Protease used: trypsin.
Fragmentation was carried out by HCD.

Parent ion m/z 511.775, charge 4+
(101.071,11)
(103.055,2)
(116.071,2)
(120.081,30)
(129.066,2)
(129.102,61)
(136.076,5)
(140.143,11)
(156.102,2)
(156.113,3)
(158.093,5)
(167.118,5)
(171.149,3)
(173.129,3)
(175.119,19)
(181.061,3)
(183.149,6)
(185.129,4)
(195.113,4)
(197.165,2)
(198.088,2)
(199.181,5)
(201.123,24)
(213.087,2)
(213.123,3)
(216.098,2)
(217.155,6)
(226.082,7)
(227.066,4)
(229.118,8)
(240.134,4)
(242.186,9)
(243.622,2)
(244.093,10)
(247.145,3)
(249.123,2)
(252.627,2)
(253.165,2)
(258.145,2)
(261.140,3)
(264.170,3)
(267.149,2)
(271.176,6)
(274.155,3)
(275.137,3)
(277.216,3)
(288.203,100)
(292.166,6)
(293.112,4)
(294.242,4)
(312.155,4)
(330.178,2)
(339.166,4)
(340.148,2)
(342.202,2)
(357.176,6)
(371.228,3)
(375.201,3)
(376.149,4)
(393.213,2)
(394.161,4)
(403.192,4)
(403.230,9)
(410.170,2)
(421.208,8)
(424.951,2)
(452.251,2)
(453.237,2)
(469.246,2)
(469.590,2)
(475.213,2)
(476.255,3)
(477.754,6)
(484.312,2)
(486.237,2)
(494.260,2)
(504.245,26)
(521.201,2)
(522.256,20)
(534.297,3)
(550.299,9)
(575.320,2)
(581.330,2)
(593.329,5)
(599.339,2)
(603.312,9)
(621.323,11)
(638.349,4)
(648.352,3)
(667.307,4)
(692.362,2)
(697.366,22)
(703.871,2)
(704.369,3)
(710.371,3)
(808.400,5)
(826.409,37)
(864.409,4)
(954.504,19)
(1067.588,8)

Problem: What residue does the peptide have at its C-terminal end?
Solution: It is arginine (R).

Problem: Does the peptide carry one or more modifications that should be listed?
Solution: Negative.

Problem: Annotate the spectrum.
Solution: 175.119 = y1 +R, 288.203 = y2 +L, 403.230 = y3 +D, 550.299 = y4 +F, 697.366 = y5 +F, 826.409 = y6 +E, 954.504 = y7 +K, 477.754 = y7++, 1067.588 = y8 +L, 534.297 = y8++, 648.352 = y10++ +DI, 292.166 = b2 +KY, 421.208 = b3 +E, 522.256 = b4 +T, 621.323 = b5 +V, 864.409 = b7 +QD, 158.093 = y1-NH3, 271.176 = y2-NH3, 808.400 = y6-H2O, 469.246 = y7-NH3++, 703.871 = y11-NH3++, 274.155 = b2-H2O, 275.137 = b2-NH3, 504.245 = b4-H2O, 252.627 = b4-H2O++, 603.312 = b5-H2O, 264.170 = a2, 393.213 = a3, 494.260 = a4, 593.329 = a5, 173.129 = TV-CO internal, 201.123 = TV internal, 216.098 = QD-CO internal, 229.118 = DI internal, 240.134 = KE-H2O internal, 242.186 = LK internal, 244.093 = QD internal, 258.145 = KE internal, 293.112 = YE internal, 342.202 = DIL internal, 357.176 = QDI internal, 371.228 = LKE internal, 376.149 = YET-H2O internal, 394.161 = YET internal, 410.170 = FFD internal, 484.312 = ILKE internal, 101.071 = imm. Q, 120.081 = imm. F, 136.076 = imm. Y, 704.369 = y11-NH3++ isotope

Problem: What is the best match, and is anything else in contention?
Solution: KYETVQDILKEFFDLR
Chance of being right: 0.99